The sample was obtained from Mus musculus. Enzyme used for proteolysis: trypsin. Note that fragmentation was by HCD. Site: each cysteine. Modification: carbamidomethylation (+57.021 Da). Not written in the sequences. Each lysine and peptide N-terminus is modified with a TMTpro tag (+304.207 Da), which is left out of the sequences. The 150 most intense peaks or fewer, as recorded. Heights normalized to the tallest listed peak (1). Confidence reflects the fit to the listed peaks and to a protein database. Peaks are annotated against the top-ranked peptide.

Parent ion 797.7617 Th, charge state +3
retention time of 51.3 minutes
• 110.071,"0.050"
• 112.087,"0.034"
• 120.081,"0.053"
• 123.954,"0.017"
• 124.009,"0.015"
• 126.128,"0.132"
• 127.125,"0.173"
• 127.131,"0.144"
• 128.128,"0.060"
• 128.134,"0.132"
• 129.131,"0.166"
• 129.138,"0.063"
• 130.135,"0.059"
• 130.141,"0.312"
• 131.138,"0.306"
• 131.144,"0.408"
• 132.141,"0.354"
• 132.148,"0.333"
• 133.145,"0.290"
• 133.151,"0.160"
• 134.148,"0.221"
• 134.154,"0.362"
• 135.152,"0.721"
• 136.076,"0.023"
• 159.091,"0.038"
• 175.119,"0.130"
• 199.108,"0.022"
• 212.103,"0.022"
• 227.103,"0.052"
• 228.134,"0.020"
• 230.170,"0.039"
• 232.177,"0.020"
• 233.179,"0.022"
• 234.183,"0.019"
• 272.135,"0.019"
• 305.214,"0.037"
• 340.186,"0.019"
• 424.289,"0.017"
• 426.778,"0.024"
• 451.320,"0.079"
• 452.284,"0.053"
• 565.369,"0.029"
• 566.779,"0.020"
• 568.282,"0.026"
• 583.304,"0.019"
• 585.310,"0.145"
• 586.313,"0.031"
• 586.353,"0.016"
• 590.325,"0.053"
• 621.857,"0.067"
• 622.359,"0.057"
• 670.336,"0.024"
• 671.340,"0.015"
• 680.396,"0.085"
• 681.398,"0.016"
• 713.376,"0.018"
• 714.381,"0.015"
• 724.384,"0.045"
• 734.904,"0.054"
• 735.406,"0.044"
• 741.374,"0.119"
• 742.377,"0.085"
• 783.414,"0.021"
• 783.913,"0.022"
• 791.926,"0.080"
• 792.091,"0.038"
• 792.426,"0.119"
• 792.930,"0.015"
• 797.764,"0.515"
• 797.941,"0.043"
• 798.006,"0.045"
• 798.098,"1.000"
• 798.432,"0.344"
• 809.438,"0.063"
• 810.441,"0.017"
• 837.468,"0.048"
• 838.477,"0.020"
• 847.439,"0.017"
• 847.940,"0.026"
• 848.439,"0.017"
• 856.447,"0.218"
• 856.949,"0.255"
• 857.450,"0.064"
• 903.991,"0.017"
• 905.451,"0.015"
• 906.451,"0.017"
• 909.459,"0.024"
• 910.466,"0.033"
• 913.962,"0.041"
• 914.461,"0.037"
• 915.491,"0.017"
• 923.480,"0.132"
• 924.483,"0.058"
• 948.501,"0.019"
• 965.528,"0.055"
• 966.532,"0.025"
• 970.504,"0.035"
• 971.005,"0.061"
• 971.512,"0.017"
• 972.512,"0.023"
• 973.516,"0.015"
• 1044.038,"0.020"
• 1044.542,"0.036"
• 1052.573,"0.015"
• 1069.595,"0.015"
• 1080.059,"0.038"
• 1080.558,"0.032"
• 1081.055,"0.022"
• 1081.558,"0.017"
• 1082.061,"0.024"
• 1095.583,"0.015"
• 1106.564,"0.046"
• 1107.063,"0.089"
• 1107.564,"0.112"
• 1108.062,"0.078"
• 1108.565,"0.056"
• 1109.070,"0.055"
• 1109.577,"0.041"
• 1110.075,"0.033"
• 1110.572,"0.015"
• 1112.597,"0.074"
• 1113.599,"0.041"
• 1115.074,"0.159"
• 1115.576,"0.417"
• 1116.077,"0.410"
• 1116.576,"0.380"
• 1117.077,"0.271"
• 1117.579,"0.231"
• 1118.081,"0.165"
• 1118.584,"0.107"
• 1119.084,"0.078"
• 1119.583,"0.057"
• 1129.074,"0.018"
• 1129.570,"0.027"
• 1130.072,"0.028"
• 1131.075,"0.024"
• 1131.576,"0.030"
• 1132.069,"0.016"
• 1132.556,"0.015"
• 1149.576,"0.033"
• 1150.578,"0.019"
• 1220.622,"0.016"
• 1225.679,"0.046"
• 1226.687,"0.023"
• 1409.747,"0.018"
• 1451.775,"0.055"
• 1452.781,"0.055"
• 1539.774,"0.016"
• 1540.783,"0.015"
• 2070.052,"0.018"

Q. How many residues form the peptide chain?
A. Residues: 17.

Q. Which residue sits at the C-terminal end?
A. Residue: arginine (R).

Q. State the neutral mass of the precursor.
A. (m/z − 1.00728) × 3 = 2390.263 Da.

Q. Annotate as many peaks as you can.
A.
y1 +R	175.119
y5	585.310
y10²⁺	621.857
y12²⁺ +PE	734.904
y13²⁺ +N	791.926
y14²⁺ +E	856.447
y15²⁺ +D	913.962
y16²⁺ +I	970.504
b1 +F	452.284
b2 +I	565.369
b3 +D	680.396
b4 +E	809.438
b5 +N	923.480
b7 +PE	1149.576
b12²⁺	903.991
y2-NH3	272.135
y5-NH3	568.282
y6-NH3	724.384
y7-NH3	837.468
y8-NH3	965.528
y9-NH3	1112.597
y10-NH3	1225.679
y12-NH3	1451.775
y13-NH3²⁺	783.414
y14-H2O²⁺	847.439
y14-NH3²⁺	847.940
y15-NH3²⁺	905.451
b5-NH3	906.451
b7-NH3	1132.556
a1	424.289
p-NH3³⁺	792.091
p³⁺	797.764
internal PE-CO	199.108
internal NP	212.103
internal PE	227.103
internal PEL	340.186
Imm-R-NH3	112.087
Imm-F	120.081
whole tag	305.214
reporter ion	126.128
reporter ion	127.125
reporter ion	127.131
reporter ion	128.128
reporter ion	128.134
reporter ion	129.131
reporter ion	129.138
reporter ion	130.135
reporter ion	130.141
reporter ion	131.138
reporter ion	131.144
reporter ion	132.141
reporter ion	132.148
reporter ion	133.145
reporter ion	133.151
reporter ion	134.148
reporter ion	134.154
reporter ion	135.152
y5 isotope	586.313
y10²⁺ isotope	622.359
b3 isotope	681.398
y12²⁺ isotope	735.406
y13-NH3²⁺ isotope	783.913
y13²⁺ isotope	792.426
y13²⁺ 2nd isotope	792.930
p³⁺ isotope	798.098
p³⁺ 2nd isotope	798.432
b4 isotope	810.441
y7-NH3 isotope	838.477
y14-NH3²⁺ isotope	848.439
y14²⁺ isotope	856.949
y14²⁺ 2nd isotope	857.450
y15²⁺ isotope	914.461
b5 isotope	924.483
y8-NH3 isotope	966.532
y16²⁺ isotope	971.005
y16²⁺ 2nd isotope	971.512
y9-NH3 isotope	1113.599
b7 isotope	1150.578
y10-NH3 isotope	1226.687
y12-NH3 isotope	1452.781

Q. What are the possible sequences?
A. FIDENPELFQLRPAQNR [firm]

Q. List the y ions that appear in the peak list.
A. y1, y5, y10, y12, y13, y14, y15 and y16.

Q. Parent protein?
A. Pyruvate carboxylase, mitochondrial (Pc, Q05920), residues 480 to 496 (other genes whose proteins hold it: 1).

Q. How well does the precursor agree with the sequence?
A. The m/z calculates to 797.7629, so the error is -1.4 ppm.